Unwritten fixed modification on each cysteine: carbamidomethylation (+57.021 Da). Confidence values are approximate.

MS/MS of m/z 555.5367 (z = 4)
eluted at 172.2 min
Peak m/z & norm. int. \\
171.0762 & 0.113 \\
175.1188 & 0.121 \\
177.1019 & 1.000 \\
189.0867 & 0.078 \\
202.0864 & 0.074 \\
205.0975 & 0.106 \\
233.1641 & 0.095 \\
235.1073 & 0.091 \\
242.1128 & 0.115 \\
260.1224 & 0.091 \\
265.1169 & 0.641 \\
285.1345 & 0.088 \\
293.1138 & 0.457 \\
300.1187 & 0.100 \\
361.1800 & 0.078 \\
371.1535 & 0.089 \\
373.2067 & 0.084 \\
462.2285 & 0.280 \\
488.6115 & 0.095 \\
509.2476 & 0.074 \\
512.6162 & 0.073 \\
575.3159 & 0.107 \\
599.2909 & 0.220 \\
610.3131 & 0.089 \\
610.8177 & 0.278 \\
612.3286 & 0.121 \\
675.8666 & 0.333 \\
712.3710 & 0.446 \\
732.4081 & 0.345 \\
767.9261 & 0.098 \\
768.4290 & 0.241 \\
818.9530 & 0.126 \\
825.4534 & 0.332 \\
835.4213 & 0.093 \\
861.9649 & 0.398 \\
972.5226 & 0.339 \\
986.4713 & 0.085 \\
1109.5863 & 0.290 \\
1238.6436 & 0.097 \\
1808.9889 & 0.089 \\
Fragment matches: 175.1188 (y1) | 361.1800 (y3) | 462.2285 (y4) | 599.2909 (y5) | 712.3710 (y6) | 825.4534 (y7) | 972.5226 (y8) | 1109.5863 (y9) | 675.8666 (y11++) | 732.4081 (y12++) | 488.6115 (y12+++) | 767.9261 (y13++) | 861.9649 (y15++) | 205.0975 (b2) | 610.3131 (y10-H2O++) | 610.8177 (y10-NH3++) | 177.1019 (a2) | 171.0762 (int. ST-H2O) | 189.0867 (int. ST) | 242.1128 (int. STA-H2O) | 260.1224 (int. STA) | 265.1169 (int. YE-CO) | 285.1345 (int. HF) | 293.1138 (int. YE) | 373.2067 (int. STAL)
Assignment: GFYESTALIQHFIIHTGER (confident, 99%)
Calculated monoisotopic mass: 2218.1171 Da | Error: +0.3 ppm | Explained intensity: 81% | Bond coverage: 13 of 18 | Protein: Zinc finger protein 460 (ZNF460, Q14592) | Protein's organism: Homo sapiens | Precursor neutral mass: 2218.118 Da

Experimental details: Species sampled: Homo sapiens. Recorded for this sample: strain: LoVo. The sample was digested using trypsin. Fragmented by HCD.